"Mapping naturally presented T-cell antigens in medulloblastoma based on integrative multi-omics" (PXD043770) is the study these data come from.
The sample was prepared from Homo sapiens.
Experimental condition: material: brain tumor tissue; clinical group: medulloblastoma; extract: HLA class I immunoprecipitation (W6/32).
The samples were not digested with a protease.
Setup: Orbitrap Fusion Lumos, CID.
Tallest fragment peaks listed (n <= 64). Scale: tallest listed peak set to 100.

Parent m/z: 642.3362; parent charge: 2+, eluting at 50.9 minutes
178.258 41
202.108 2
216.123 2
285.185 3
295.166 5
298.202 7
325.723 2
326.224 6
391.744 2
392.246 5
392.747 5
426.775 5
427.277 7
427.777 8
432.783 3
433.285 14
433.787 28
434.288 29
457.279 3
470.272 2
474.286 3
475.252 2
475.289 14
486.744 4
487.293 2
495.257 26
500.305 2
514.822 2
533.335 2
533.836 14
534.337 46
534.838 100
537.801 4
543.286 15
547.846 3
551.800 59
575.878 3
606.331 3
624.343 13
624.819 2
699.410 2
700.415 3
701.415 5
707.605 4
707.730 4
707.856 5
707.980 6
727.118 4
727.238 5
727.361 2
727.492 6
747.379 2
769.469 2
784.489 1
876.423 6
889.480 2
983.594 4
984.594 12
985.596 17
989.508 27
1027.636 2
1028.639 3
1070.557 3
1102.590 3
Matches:
#1 NVQKNYELLY 99%
Molecular formula: C59H90N14O18
Theoretical neutral mass: 1282.6558 Da
Error: +1.6 ppm
Protein match: Protein EFR3 homolog A (EFR3A, Q14156)
Taxon: Homo sapiens
Neutral mass: 1282.658 Da
Stretches of unproven order: N1-V2, Q3-K4, N5-Y6
Peaks accounted for:
y2 295.166
b4 470.272
b8-17(2+) 486.744
b8(2+) 495.257
b9-17(2+) 543.286
b9(2+) 551.800
b6 747.379
b7 876.423
b8 989.508
y8 1070.557
b9 1102.590